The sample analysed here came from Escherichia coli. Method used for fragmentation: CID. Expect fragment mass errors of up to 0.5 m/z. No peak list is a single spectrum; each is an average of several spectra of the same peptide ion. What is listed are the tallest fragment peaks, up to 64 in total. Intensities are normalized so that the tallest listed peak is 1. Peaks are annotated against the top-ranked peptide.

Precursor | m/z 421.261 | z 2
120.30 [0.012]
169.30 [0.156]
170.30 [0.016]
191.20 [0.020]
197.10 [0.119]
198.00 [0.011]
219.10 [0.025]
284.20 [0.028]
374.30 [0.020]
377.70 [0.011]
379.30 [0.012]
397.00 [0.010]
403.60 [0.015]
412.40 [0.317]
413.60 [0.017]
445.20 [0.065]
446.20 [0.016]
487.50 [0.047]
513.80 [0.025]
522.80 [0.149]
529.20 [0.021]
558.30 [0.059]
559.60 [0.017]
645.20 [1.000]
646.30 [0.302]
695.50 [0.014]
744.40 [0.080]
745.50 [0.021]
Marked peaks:
mz,ion
374.30,y3
445.20,y4
558.30,y5
645.20,y6
744.40,y7
197.10,b2
284.20,b3
169.30,a2
412.40,p-H2O²⁺
446.20,y4 isotope
646.30,y6 isotope
745.50,y7 isotope
Possible peptides:
#1 PVSLANLK (very high, 99%)
Modified residues: none; Calculated monoisotopic mass: 840.5069 Da; Backbone bonds with an ion: 5 of 7; Residues the ladder does not order: N6-K8